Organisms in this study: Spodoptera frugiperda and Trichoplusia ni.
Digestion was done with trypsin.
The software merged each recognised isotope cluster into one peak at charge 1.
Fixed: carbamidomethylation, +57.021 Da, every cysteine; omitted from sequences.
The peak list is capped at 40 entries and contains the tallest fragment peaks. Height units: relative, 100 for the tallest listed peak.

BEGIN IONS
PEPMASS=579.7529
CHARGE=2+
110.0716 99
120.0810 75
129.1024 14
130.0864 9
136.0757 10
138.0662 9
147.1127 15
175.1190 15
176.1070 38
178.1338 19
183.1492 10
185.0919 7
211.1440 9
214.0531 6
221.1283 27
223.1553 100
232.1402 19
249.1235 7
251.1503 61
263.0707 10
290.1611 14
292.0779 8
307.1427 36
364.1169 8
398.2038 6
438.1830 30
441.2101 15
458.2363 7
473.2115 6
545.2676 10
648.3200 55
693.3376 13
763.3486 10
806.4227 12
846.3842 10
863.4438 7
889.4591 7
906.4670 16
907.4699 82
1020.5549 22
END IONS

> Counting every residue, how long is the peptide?
Peptide length = 9 residues.

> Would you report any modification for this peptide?
Yes. Mods: oxidation on M3.

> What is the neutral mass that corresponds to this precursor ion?
First m/z − 1.00728, then × 2: 1157.491 Da.

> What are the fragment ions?
imm F 120.0810, y1-H2O+ 129.1024, y1-NH3+ 130.0864, y1+ 147.1127, a2+ 221.1283, b2+ 249.1235, y2+ 307.1427, TM(+15.99)D internal 364.1169, y3+ 438.1830, y5+ 648.3200, y6+ 763.3486, y7-CH4SO+ 846.3842

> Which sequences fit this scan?
FTM(+15.99)DPIMCK
Posterior probability: 99%
Runners-up: -